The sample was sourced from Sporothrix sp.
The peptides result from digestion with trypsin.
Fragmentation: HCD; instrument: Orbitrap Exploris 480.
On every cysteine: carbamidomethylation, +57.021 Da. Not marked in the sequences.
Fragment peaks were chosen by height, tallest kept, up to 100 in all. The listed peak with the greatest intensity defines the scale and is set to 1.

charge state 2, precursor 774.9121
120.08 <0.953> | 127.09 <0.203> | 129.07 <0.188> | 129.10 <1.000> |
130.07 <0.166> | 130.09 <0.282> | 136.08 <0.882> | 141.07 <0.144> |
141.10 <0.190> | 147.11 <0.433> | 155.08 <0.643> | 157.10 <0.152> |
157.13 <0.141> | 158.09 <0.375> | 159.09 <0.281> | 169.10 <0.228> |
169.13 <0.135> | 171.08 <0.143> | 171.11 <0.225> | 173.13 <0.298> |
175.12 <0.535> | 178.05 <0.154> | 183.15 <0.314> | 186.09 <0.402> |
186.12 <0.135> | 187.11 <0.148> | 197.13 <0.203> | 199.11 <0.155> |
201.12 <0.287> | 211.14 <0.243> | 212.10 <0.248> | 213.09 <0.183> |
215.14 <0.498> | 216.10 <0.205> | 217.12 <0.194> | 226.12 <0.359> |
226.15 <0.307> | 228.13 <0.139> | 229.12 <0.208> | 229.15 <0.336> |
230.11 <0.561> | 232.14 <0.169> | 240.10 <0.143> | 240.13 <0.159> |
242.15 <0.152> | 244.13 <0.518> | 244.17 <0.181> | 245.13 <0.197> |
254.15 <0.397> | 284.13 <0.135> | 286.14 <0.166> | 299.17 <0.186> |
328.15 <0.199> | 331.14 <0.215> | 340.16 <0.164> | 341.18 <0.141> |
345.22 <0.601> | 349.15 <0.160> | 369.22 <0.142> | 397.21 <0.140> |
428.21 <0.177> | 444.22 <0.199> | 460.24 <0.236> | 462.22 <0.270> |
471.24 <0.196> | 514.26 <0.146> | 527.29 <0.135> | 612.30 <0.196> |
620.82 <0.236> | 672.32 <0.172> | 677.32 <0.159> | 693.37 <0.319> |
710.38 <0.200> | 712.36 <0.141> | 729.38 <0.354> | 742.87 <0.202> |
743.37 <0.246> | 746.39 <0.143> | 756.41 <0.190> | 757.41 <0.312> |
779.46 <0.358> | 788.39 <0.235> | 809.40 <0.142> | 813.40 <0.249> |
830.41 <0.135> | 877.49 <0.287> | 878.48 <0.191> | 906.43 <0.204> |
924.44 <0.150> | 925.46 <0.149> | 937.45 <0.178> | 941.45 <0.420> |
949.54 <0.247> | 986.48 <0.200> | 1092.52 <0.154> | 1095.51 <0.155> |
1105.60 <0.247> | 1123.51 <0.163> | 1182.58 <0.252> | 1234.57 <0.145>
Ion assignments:
immonium F 120.08
y(1) 175.12
y(1)-NH3 158.09
y(7) 693.37
y(9) 877.49
y(11) 1105.60
b(7) 743.37
b(2) 216.10
b(4) 444.22
y(2) 232.14
b(9)-H2O 925.46
Best match: TNGK(+43.01)DIALSFAGVGR (prob. 35%); else (+43.01)-TNGKDIALSFAGVGR (prob. 20%)
These differ only in where the modification sits.